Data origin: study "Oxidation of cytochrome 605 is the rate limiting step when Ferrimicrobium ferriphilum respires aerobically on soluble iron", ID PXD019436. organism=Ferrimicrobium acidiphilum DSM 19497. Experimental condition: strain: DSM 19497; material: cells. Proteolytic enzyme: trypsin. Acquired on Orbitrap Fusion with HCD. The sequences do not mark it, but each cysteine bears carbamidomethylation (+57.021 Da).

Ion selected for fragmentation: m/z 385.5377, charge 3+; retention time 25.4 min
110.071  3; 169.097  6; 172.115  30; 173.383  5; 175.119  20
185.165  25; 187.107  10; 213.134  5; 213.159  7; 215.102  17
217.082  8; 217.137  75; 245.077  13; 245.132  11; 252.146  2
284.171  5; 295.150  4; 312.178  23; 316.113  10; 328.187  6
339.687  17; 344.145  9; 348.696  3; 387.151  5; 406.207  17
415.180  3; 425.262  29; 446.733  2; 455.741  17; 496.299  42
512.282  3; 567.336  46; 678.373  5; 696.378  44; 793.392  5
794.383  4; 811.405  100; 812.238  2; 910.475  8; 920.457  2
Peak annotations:
175.119 → y1
312.178 → y2
425.262 → y3
213.134 → y3++
496.299 → y4
567.336 → y5
284.171 → y5++
696.378 → y6
348.696 → y6++
811.405 → y7
406.207 → y7++
910.475 → y8
455.741 → y8++
512.282 → y9++
245.132 → b2
295.150 → y2-NH3
678.373 → y6-H2O
339.687 → y6-H2O++
793.392 → y7-H2O
794.383 → y7-NH3
446.733 → y8-H2O++
217.137 → a2
185.165 → int(LV-CO)
187.107 → int(VD-CO)
213.159 → int(LV)
215.102 → int(VD)
217.082 → int(DE-CO)
245.077 → int(DE)
316.113 → int(DEA)
328.187 → int(LVD)
344.145 → int(VDE)
387.151 → int(DEAA)
415.180 → int(VDEA)
110.071 → Imm-H
Potential peptides:
  MLVDEAALHR: 0.99
Modified residues: none
Error: -0.1 ppm
Matched intensity: 93%
Cleavages seen: 9 of 9
Species: Ferrimicrobium acidiphilum
Order not shown by the fragments: none